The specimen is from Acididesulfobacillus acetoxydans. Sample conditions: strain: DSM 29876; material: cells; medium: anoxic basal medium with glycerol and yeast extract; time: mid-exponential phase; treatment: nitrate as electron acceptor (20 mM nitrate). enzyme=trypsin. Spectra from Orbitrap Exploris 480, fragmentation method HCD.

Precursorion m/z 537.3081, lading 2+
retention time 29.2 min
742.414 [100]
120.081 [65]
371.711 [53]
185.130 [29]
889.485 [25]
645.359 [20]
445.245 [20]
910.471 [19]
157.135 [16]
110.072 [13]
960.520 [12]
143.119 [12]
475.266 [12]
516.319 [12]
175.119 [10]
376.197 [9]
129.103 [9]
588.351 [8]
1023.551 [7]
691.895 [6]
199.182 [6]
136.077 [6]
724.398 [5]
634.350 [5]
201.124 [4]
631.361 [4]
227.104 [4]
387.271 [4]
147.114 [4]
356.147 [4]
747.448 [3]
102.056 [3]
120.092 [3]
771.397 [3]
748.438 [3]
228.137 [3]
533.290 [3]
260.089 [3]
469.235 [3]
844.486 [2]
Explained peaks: {"y1+": 175.119, "y3+": 387.271, "y4+": 516.319, "y5+": 645.359, "y6+": 742.414, "y6++": 371.711, "y7+": 889.485, "y7++": 445.245, "y8+": 960.520, "b2+": 185.130, "y6-H2O+": 724.398, "a2+": 157.135, "internal-PE": 227.104, "internal-PEE": 356.147, "internal-PEEL": 469.235, "imm E": 102.056, "imm F": 120.081}
Sequences that fit:
#1 LAFPEELVR, probability 0.99
Molecular formula: C50H80N12O14 | Bonds covered: 7 of 8 | Protein: 4Fe-4S ferredoxin-type, iron-sulphur binding domain protein (DEACI_0458, A0A8S0W6G6) | Protein positions: 264-272 | Taxon: Acididesulfobacillus acetoxydans | Measured neutral mass: 1072.602 Da | Residues the ladder does not order: L7-V8
Apparently also in the isolation window: RPELVEADIIVSGGR, charge 3, m/z 537.64; its peaks: y4+ 376.197, y5+ 475.266, y6+ 588.351, b8+ 910.471, b9+ 1023.551